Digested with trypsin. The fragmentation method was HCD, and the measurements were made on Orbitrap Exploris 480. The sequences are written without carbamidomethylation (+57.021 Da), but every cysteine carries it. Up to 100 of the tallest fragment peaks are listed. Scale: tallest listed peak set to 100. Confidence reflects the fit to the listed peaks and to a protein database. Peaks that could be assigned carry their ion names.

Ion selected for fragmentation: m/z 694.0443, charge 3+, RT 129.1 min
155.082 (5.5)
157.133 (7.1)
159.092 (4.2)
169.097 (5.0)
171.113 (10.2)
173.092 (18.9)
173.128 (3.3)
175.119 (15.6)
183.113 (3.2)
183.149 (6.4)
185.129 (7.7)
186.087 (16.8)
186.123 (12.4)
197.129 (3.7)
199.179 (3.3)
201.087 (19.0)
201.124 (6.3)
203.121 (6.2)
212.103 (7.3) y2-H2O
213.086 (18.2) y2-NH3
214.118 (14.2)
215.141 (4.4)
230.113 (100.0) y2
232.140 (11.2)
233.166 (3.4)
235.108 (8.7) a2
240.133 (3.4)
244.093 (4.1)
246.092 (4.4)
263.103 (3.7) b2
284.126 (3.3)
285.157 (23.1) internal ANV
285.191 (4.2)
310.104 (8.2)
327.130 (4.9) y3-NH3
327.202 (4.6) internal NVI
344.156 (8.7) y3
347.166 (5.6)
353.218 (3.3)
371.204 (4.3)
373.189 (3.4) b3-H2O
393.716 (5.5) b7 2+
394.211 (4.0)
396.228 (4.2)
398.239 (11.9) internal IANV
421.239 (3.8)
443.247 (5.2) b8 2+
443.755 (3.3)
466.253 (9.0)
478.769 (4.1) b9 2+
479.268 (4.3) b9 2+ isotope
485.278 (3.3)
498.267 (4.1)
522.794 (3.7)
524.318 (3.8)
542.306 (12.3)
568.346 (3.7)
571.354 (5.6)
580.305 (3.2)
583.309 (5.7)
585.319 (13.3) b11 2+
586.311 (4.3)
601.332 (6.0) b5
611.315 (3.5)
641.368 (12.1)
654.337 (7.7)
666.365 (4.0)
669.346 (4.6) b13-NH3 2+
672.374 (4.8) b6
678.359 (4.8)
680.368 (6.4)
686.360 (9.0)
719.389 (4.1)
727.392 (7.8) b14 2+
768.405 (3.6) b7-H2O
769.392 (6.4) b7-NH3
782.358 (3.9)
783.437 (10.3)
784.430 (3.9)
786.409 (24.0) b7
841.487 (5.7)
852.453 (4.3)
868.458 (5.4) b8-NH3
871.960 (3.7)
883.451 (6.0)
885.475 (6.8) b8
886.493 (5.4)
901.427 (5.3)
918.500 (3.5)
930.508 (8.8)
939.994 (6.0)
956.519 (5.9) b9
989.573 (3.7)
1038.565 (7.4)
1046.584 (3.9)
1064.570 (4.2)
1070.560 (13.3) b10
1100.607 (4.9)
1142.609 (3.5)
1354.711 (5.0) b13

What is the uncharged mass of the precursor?
Using (m/z − 1.00728) × 3, the mass is 2079.111 Da.

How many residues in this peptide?
20 residues.

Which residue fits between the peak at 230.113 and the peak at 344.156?
Difference 114.043, in line with asparagine (N) (residue mass 114.043).

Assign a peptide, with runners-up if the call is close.
DFKPIANVANVANVIAVNPN
Conf.: confident

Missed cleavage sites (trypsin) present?
None present.